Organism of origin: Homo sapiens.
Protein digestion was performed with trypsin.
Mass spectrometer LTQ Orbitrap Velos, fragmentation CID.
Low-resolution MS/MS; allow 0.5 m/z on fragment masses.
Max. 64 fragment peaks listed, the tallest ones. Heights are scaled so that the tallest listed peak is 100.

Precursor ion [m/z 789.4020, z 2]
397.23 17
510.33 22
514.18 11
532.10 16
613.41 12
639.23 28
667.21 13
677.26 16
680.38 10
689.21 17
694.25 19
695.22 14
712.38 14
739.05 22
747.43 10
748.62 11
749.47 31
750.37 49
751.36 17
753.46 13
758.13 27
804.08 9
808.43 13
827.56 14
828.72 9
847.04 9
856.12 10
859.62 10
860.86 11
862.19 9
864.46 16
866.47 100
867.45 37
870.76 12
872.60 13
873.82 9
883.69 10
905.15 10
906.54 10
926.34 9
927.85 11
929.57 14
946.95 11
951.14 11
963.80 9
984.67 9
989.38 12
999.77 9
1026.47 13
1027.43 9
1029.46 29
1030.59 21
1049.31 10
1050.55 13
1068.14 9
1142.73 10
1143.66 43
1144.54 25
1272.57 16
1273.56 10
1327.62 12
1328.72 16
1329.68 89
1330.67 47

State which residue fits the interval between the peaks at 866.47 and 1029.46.
The step is 162.99; tyrosine (Y) has residue mass 163.06 and matches it.

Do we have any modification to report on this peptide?
Yes, this peptide has a heavy SILAC label on K13.

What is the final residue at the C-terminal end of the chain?
K, that is, lysine.

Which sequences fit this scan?
TFGENYVQELLEK(+8), confident, 99%

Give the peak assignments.
397.23 [y3], 510.33 [y4], 639.23 [y5], 866.47 [y7], 1029.46 [y8], 1143.66 [y9], 1272.57 [y10], 1329.68 [y11], 739.05 [y12^2+], 712.38 [b6], 750.37 [y6-NH3], 532.10 [b5-NH3], 694.25 [b6-H2O], 751.36 [y6-NH3 isotope], 867.45 [y7 isotope], 1030.59 [y8 isotope], 1144.54 [y9 isotope], 1273.56 [y10 isotope], 1330.67 [y11 isotope]

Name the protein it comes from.
Pyridoxal phosphate homeostasis protein (PLPBP, O94903), residues 64 to 76.